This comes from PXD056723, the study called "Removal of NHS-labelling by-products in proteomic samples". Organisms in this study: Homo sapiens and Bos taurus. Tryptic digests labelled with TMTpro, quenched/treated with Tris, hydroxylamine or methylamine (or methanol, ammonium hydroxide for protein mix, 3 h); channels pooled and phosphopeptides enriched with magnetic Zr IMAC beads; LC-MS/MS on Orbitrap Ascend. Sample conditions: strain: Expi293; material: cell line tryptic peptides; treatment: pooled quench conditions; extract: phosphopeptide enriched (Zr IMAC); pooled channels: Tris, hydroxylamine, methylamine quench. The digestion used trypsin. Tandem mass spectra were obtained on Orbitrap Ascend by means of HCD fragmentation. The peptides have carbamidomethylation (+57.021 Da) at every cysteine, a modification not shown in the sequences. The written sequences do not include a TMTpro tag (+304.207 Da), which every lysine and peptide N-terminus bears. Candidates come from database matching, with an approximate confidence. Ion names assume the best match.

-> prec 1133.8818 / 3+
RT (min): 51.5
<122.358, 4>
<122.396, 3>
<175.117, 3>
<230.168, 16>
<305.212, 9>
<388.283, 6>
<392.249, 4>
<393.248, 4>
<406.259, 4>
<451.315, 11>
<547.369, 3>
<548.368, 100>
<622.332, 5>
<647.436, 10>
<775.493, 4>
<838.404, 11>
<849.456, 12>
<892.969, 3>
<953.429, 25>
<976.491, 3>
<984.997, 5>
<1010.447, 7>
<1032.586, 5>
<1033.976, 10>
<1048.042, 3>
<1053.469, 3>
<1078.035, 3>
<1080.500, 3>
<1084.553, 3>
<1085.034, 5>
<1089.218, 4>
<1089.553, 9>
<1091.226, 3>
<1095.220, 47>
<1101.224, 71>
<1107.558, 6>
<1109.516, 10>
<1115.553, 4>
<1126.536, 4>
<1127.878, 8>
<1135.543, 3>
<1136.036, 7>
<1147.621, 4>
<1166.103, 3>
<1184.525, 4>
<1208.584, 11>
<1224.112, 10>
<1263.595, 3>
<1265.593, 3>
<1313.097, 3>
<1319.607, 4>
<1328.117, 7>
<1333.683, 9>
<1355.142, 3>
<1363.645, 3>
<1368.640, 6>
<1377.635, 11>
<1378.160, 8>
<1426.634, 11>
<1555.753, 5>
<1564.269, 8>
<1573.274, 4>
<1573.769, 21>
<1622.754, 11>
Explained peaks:
- 451.315: y1
- 548.368: y2
- 647.436: y3
- 775.493: y4
- 1032.586: y6
- 1147.621: y7
- 1333.683: y9
- 1224.112: y17(2+)
- 406.259: b1
- 622.332: b3
- 838.404: b5
- 953.429: b6
- 1010.447: b7
- 1109.516: b8
- 1208.584: b9
- 1265.593: b10
- 849.456: b11(2+)
- 892.969: b12(2+)
- 1033.976: b14(2+)
- 1184.525: b17(2+)
- 1426.634: b21(2+)
- 984.997: b14-H3PO4(2+)
- 1078.035: b16-H3PO4(2+)
- 1135.543: b17-H3PO4(2+)
- 1328.117: b20-H3PO4(2+)
- 1377.635: b21-H3PO4(2+)
- 1101.224: parent-H3PO4(3+)
- 1127.878: parent-H2O(3+)
- 305.212: tag ion
- 1136.036: b17-H3PO4(2+) M+1
Ranked matches:
1. TSETDDGVVGKSS[Phospho]DGEDEQQVPK: 80%
2. TSETDDGVVGKS[Phospho]SDGEDEQQVPK: 20%
The site of the modification is ambiguous.
Organism: Homo sapiens
Observed mass: 3398.624 Da